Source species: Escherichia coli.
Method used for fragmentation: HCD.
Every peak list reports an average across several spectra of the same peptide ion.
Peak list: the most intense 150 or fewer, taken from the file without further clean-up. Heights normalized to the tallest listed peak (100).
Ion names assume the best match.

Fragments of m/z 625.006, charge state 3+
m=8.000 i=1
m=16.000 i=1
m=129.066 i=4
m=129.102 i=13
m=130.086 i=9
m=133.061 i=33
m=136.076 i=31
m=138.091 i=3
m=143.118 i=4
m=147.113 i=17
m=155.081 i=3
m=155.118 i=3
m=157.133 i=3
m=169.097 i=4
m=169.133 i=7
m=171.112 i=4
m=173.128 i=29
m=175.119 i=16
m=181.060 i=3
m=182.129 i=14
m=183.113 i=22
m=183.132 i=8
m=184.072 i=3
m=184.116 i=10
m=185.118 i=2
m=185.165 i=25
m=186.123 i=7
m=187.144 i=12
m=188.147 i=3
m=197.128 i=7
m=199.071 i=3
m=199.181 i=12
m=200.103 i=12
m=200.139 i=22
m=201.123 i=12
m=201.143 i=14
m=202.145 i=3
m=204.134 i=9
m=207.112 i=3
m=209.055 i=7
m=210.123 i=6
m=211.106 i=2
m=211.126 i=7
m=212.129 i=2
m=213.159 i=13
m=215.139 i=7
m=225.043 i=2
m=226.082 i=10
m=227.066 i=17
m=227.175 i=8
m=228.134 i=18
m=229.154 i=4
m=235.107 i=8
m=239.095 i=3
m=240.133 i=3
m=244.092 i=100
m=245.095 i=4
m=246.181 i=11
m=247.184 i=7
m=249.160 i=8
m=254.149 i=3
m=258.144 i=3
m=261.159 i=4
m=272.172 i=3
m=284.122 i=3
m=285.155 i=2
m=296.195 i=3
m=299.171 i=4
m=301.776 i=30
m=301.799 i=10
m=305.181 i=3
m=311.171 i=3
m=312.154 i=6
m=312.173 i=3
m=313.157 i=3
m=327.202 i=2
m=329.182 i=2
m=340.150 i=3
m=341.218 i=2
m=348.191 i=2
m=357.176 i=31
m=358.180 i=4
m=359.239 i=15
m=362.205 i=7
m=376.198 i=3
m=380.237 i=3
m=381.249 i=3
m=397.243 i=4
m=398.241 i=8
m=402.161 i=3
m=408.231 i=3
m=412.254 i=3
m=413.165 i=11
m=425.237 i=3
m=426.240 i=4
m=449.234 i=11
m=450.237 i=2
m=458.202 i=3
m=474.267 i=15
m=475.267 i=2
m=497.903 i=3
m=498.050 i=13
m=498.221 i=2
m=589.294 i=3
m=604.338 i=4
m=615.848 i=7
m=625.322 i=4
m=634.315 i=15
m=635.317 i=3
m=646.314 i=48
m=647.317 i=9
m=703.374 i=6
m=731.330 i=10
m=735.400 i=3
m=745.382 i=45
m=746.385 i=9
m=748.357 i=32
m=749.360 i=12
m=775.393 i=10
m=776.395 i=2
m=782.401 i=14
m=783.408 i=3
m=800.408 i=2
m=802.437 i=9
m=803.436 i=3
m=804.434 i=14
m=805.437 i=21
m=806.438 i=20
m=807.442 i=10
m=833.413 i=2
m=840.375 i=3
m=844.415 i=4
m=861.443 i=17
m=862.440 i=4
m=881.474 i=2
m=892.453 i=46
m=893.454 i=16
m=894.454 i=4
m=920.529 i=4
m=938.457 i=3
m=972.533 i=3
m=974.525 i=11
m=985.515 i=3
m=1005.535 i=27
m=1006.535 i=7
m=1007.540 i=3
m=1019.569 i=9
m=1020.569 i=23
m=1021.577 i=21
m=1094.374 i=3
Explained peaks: y1+ +K 147.113, y2+ +G 204.134, y3+ +T 305.181, y4+ +G 362.205, y5+ +S 449.234, y7+ +GQ 634.315, y8+ +N 748.357, y9+ +I 861.443, y10+ +L 974.525, b2+ +LV 213.159, b4+ +AQ 412.254, b8+ 800.408, y1-H2O+ 129.102, y1-NH3+ 130.086, y2-H2O+ 186.123, y8-NH3+ 731.330, y9-NH3+ 844.415, b8-H2O+ 782.401, b9-H2O+ 881.474, a2+ 185.165, y5+ isotope 450.237, y7+ isotope 635.317, y8+ isotope 749.360, b8-H2O+ isotope 783.408, y9+ isotope 862.440
Candidates:
  LVAQSDVSVLINGQSGTGK (prob. 0.99)
Modified residues: none | Share of listed intensity explained: 18% | Cleavages seen: 12 of 18 | From protein: Transcriptional regulatory protein GlrR (glrR, P0AFU4) | Taxon: Escherichia coli | Residues the ladder does not order: L1-V2, A3-Q4, S5-S8, G13-Q14